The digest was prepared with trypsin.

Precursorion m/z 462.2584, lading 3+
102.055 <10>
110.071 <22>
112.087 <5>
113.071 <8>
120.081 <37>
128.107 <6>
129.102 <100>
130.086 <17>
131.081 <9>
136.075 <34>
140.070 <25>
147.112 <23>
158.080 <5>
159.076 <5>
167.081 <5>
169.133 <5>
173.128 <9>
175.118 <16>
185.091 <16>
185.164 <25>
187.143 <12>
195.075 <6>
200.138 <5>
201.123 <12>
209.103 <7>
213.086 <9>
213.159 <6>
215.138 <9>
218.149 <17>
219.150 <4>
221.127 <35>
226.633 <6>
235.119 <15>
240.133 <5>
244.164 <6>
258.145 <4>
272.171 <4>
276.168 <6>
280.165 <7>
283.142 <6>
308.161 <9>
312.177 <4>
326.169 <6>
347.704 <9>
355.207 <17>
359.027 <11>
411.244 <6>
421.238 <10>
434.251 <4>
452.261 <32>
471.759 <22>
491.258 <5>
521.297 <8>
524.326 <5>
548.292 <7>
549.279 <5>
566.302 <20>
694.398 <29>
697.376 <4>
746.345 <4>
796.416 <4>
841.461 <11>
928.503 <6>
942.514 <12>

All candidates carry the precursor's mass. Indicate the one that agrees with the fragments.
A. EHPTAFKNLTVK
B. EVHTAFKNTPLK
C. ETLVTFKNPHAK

Candidate C, ETLVTFKNPHAK.

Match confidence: 0.99
Annotated peaks:
  129.102 y1-H2O
  120.081 F immonium
  452.261 y4
  694.398 y6
  185.164 int(LV-CO)
  147.112 y1
  471.759 y8 2+
  110.071 H immonium
  566.302 y5
  130.086 y1-NH3
  355.207 y3
  218.149 y2
  235.119 int(PH)
  187.143 int(TL-CO)
  942.514 y8
  201.123 y2-NH3
  841.461 y7
  421.238 y7 2+
  102.055 a1
  347.704 y6 2+
  213.086 b2-H2O
  215.138 int(TL)
  521.297 y9 2+
  209.103 int(HA)
  213.159 int(LV)
  276.168 int(FK)
  326.169 b3-H2O
  226.633 y4 2+
  491.258 int(TFKN)
  200.138 y2-H2O
  549.279 y5-NH3
  434.251 y4-H2O